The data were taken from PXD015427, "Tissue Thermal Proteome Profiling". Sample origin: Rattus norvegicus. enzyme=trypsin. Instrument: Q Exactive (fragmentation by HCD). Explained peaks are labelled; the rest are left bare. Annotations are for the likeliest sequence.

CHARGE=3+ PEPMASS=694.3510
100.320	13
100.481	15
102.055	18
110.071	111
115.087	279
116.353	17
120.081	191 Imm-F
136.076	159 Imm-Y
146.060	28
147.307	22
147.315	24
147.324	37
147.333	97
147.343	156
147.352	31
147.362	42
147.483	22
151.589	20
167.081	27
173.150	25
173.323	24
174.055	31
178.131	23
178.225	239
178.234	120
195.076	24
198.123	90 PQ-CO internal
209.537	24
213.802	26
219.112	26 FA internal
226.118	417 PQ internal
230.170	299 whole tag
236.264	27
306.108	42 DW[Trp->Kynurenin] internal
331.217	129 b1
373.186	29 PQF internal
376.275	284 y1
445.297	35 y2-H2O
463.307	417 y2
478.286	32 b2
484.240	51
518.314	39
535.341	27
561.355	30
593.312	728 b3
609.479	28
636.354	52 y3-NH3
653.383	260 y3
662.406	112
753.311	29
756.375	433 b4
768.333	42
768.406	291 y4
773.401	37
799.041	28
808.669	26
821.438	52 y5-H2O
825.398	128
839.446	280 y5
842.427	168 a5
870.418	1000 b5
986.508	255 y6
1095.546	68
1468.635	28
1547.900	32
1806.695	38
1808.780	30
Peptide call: [TMT6plex]-TFDYNPQFADW[Trp->Kynurenin]SK[TMT6plex] (0.90)
Precursor error: +0.2 ppm; Explained intensity: 71%; Protein: Piwi-like RNA-mediated gene silencing 1 (Piwil1, D3ZTP9); Residues the ladder does not order: P6-Q7